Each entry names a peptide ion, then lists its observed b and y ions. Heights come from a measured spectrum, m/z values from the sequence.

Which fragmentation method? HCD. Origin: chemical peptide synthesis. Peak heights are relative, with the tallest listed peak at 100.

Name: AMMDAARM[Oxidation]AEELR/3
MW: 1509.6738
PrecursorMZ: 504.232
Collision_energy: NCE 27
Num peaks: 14
175.119 2 y1
203.085 10 b2
288.203 6 y2
417.246 1 y3
447.685 1 b8 2+
460.735 1 y7 2+
496.253 4 y8 2+
531.772 15 y9 2+
546.288 1 y4
589.285 36 y10 2+
617.325 1 y5
654.805 100 y11 2+
720.326 9 y12 2+
764.361 1 y6

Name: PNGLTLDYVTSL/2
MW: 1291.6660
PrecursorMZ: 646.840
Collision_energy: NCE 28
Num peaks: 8
132.102 33 y1
219.134 100 y2
320.182 32 y3
382.208 14 b4
596.340 14 b6
711.367 68 b7
874.430 61 b8
973.499 27 b9

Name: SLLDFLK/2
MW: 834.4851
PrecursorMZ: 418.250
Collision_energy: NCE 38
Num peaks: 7
147.113 97 y1
201.123 70 b2
260.197 100 y2
407.265 77 y3
522.292 64 y4
635.376 97 y5
748.460 6 y6

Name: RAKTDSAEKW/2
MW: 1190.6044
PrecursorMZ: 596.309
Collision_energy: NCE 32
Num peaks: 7
333.192 24 y2
430.217 19 b8 2+
494.265 58 b9 2+
572.315 26 b5
730.384 22 b7
859.427 100 b8
987.522 11 b9

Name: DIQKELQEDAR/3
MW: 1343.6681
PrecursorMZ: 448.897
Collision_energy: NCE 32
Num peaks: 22
175.119 15 y1
181.095 1 y3 2+
229.118 11 b2
246.156 100 y2
307.661 1 b5 2+
309.646 1 y5 2+
357.177 5 b3
361.183 21 y3
364.203 1 b6 2+
366.188 1 y6 2+
485.272 2 b4
490.226 37 y4
494.757 12 y8 2+
550.267 37 b9 2+
558.786 2 y9 2+
614.314 12 b5
615.328 4 y10 2+
618.284 29 y5
727.398 4 b6
731.368 24 y6
860.411 29 y7
988.506 2 y8

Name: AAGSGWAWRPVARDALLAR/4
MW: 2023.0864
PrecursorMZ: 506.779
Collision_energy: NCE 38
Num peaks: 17
143.081 17 b2
175.119 24 y1
200.103 3 b3
359.240 2 y3
472.324 3 y4
498.960 4 y13 3+
541.327 15 y10 2+
543.361 8 y5
560.986 5 y14 3+
579.994 15 y15 3+
609.004 13 y16 3+
628.011 100 y17 3+
651.690 30 y18 3+
658.388 5 y6
712.418 2 y12 2+
840.976 5 y14 2+
889.976 2 b17 2+

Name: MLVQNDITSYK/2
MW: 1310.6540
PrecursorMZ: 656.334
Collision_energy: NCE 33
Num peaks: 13
147.113 29 y1
245.132 100 b2
310.176 8 y2
344.200 13 b3
397.208 22 y3
498.256 29 y4
534.272 3 y9 2+
611.340 18 y5
726.367 20 y6
840.410 12 y7
968.468 13 y8
1067.537 17 y9
1180.621 3 y10

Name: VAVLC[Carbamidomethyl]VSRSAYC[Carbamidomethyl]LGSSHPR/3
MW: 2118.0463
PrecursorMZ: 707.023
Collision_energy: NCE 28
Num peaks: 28
171.113 40 b2
175.119 33 y1
270.181 37 b3
272.172 18 y2
320.662 5 y6 2+
377.204 3 y7 2+
383.265 3 b4
457.219 5 y8 2+
486.768 3 b9 2+
496.263 8 y4
538.751 5 y9 2+
543.296 3 b5
583.295 14 y5
603.819 3 b11 2+
640.316 63 y6
642.364 3 b6
683.834 5 b12 2+
739.352 27 y13 2+
753.400 20 y7
788.886 38 y14 2+
868.901 100 y15 2+
913.431 22 y8
925.443 96 y16 2+
974.978 49 y17 2+
1010.496 18 y18 2+
1043.567 13 b10
1076.494 3 y9
1206.630 12 b11

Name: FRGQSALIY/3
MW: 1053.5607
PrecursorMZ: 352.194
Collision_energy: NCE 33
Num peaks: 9
182.081 100 y1
245.132 2 b4 2+
295.165 19 y2
304.177 1 b2
324.167 63 b6 2+
380.709 11 b7 2+
489.257 12 b4
647.326 80 b6
760.410 8 b7

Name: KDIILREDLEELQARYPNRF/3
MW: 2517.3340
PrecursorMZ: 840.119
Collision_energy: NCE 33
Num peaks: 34
166.086 12 y1
244.129 27 b2
322.187 7 y2
357.213 26 b3
426.727 3 y6 2+
436.230 3 y3
462.246 9 y7 2+
470.297 13 b4
492.280 16 b8 2+
526.275 4 y8 2+
533.283 38 y4
548.822 5 b9 2+
582.817 85 y9 2+
613.343 16 b10 2+
647.339 50 y10 2+
677.864 36 b11 2+
696.346 36 y5
711.860 6 y11 2+
734.406 17 b12 2+
739.482 5 b6
768.402 100 y12 2+
798.436 14 b13 2+
825.915 19 y13 2+
833.954 5 b14 2+
890.437 23 y14 2+
912.005 15 b15 2+
968.487 4 y15 2+
983.552 33 b8
993.536 6 b16 2+
1081.571 2 y17 2+
1096.636 4 b9
1099.084 10 b18 2+
1225.679 11 b10
1354.721 11 b11

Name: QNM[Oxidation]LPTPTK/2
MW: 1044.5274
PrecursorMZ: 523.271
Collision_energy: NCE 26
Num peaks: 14
147.113 11 y1
243.109 5 b2
248.160 4 y2
345.213 44 y3
390.144 8 b3
402.220 3 y7 2+
446.261 8 y4
503.228 7 b4
543.314 100 y5
656.398 21 y6
701.329 3 b6
803.433 13 y7
899.429 2 b8
917.476 6 y8

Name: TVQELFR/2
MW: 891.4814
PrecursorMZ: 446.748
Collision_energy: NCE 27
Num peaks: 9
175.119 11 y1
201.123 27 b2
322.187 6 y2
329.182 3 b3
346.690 7 y5 2+
396.224 2 y6 2+
435.271 9 y3
564.314 25 y4
692.373 100 y5

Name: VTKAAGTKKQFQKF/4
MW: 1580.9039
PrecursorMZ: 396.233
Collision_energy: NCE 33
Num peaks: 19
166.086 29 y1
201.123 6 b2
294.181 39 y2
400.255 4 b4
422.240 8 y3
461.270 13 y12 3+
477.282 6 y7 2+
494.952 18 y13 3+
527.806 10 y8 2+
556.317 17 y9 2+
569.308 9 y4
591.835 36 y10 2+
627.354 100 y11 2+
691.401 10 y12 2+
697.367 6 y5
825.462 11 y6
953.557 5 y7
1111.626 3 y9
1182.663 3 y10

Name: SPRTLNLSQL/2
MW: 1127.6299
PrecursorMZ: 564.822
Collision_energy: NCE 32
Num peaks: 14
132.102 30 y1
260.160 17 y2
335.188 13 b6 2+
341.193 5 b3
347.193 8 y3
391.730 13 b7 2+
435.246 11 b8 2+
442.241 3 b4
499.275 7 b9 2+
555.325 16 b5
669.368 100 b6
782.452 64 b7
869.484 65 b8
997.543 18 b9